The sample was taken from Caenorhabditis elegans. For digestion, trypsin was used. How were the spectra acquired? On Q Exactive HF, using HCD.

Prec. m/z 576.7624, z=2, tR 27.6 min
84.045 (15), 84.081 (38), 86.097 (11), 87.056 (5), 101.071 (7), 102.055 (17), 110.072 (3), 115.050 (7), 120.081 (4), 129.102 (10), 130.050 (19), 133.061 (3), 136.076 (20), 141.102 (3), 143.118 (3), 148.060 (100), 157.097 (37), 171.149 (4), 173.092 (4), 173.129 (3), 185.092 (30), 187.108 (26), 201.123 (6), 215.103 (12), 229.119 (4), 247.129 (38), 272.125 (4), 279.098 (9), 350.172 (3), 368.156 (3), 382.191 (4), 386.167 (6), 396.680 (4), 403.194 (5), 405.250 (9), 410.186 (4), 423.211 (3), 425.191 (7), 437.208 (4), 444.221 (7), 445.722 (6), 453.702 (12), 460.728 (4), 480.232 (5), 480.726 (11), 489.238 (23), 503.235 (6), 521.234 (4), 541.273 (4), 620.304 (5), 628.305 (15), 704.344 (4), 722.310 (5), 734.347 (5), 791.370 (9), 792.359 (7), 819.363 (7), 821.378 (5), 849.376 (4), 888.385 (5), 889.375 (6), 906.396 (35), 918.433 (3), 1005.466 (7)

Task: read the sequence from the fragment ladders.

The neutral mass calculated from the precursor m/z 576.7624 and charge 2+ is 1151.510 Da.

Starting from a proton (1.007), the b series reads from the N-terminus:
b2 185.092: +184.085 = a mass that would fit P + S
b3 272.125: +87.033 = S
b4 386.167: +114.042 = N
b? 628.305: +242.138 = a mass that would fit E + L/I, or K + N
b? 791.370: +163.065 = Y
b? 906.396: +115.026 = D
b? 1005.466: +99.070 = V
Step from the final b ion to the whole peptide (MH+ - H2O): 129.04 = E

Together the steps give [184.085]SN[242.138]YDVE, with each open stretch written as its mass.

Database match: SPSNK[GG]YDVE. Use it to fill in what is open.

184.085: SP, 184.085 by calculation
242.138: K[GG], 242.138 by calculation
Its calculated mass is 1151.509 Da, and the precursor gives 1151.510.

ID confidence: 99%
Peak labels: 84.045 -> immonium E-H2O, 87.056 -> immonium N, 102.055 -> immonium E, 130.050 -> y1-H2O, 136.076 -> immonium Y, 148.060 -> y1, 157.097 -> a2, 185.092 -> b2, 187.108 -> internal DV-CO, 215.103 -> internal DV, 229.119 -> y2-H2O, 247.129 -> y2, 272.125 -> b3, 279.098 -> internal YD, 368.156 -> b4-H2O, 386.167 -> b4, 444.221 -> internal SNK[GG], 453.702 -> b7^2+, 503.235 -> b8^2+, 521.234 -> internal K[GG]YD, 541.273 -> internal PSNK[GG], 620.304 -> internal K[GG]YDV, 628.305 -> b5, 791.370 -> b6, 819.363 -> internal PSNK[GG]YD, 888.385 -> b7-H2O, 889.375 -> b7-NH3, 906.396 -> b7, 1005.466 -> b8